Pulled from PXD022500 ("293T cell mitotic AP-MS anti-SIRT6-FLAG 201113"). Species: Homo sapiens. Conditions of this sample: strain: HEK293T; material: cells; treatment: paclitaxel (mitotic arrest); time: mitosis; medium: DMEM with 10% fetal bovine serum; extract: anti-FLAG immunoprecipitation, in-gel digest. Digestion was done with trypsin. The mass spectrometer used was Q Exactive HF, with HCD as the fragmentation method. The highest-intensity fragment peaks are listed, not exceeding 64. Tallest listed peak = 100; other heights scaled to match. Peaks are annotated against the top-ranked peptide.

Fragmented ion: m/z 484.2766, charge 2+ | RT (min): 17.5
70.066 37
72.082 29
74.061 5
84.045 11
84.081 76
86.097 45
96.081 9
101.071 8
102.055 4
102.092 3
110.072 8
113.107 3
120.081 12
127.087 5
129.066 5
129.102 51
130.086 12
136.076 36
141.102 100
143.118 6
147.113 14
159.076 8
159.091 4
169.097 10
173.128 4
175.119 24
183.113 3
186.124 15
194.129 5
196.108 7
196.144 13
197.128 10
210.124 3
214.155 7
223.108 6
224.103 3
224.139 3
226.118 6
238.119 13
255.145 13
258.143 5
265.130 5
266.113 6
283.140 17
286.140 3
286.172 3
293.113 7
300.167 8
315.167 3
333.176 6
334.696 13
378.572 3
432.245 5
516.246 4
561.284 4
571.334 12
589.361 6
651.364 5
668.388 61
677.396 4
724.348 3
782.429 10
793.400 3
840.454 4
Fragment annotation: 70.066 immonium P; 86.097 immonium L/I; 159.091 immonium W; 175.119 y1; 283.140 b2-NH3; 286.172 y4^2+; 300.167 b2; 334.696 y5^2+; 571.334 y4; 651.364 y5-NH3; 668.388 y5; 782.429 y6
Sequences that fit:
1. K(+57.02)NPPWIR (confidence 75%)
2. (+57.02)-KNPPWIR (confidence 15%)
Same sequence; the site is what is uncertain.
Species: Homo sapiens; Measured neutral mass: 966.539 Da